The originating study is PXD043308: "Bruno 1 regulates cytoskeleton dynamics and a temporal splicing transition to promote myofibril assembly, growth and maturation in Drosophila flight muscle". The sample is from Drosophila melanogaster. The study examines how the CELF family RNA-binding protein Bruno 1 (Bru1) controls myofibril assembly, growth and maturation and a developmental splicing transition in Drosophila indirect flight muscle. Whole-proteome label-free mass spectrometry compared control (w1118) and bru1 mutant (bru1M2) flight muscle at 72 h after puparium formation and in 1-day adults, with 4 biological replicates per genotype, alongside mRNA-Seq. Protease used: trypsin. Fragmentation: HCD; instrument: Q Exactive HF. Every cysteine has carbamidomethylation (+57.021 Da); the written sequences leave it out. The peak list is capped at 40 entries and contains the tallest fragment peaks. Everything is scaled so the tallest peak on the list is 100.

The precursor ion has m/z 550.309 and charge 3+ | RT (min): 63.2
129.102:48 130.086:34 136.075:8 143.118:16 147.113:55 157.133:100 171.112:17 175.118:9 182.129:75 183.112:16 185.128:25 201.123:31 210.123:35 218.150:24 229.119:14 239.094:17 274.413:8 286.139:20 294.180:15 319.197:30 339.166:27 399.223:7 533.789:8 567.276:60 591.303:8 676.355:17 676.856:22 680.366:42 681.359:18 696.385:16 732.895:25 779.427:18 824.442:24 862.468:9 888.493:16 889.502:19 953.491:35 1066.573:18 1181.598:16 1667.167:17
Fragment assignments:
y1 +K: 147.113
y5: 696.385
y6 +Q: 824.442
y7 +E: 953.491
y8 +L: 1066.573
y8++: 533.789
y9 +D: 1181.598
y9++: 591.303
y11++ +GL: 676.355
y12++ +L: 732.895
b2 +AI: 185.128
y1-H2O: 129.102
y1-NH3: 130.086
a2: 157.133
int(GLD): 286.139
int(LGLD): 399.223
immonium Y: 136.075
y11++ isotope: 676.856
Matches:
  AILGLDLEQYRMVK | very strong, 99%
Modifications: none | Molecular formula: C74H125N19O21S | Intensity explained: 48% | Cleavages seen: 8 of 13 | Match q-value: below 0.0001 | Source protein: Glycerol-3-phosphate dehydrogenase (Gpo1, Q7K569) | Location: 119-132 | Neutral mass: 1647.905 Da | Residues the ladder does not order: A1-I2, G4-L5, Y10-V13